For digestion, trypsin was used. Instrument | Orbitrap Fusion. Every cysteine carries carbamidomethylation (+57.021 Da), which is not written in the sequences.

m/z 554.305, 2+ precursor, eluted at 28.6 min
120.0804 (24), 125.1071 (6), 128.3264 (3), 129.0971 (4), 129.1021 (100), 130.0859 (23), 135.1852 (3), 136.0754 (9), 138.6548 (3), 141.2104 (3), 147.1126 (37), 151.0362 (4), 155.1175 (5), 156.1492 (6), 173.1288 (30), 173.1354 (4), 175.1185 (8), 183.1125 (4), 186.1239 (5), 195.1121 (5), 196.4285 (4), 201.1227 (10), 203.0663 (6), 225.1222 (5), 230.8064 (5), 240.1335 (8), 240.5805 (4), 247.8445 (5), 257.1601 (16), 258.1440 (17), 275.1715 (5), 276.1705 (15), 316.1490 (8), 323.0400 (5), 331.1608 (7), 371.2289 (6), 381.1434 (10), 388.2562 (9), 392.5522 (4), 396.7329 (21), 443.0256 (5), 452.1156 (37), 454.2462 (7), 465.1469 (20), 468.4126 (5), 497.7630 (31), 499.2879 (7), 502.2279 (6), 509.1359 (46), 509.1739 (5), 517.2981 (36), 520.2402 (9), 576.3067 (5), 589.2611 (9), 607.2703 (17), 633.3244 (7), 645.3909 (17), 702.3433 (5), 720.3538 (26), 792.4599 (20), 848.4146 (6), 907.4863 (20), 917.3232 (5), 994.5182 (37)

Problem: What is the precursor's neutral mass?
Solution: 1106.595 Da, obtained as 2 × (m/z − 1.00728).

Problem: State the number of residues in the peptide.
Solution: The peptide is 9 residues long.

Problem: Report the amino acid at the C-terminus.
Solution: Lysine, written K.

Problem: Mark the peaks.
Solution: immonium F 120.0804 | y1-H2O 129.1021 | y1-NH3 130.0859 | y1 147.1126 | a2 173.1288 | b2-H2O 183.1125 | b2 201.1227 | internal SD 203.0663 | y2-H2O 257.1601 | y2-NH3 258.1440 | y2 275.1715 | internal FK 276.1705 | b3 316.1490 | y3-NH3 371.2289 | y3 388.2562 | y6^2+ 396.7329 | y7^2+ 454.2462 | y8^2+ 497.7630 | y4-H2O 499.2879 | y4 517.2981 | internal DFKE 520.2402 | y5 645.3909 | b6-H2O 702.3433 | b6 720.3538 | y6 792.4599 | y7 907.4863 | y8 994.5182

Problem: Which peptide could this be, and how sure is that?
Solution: LSDFKELQK, near certain

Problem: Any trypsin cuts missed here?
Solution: It contains 1, located after K5.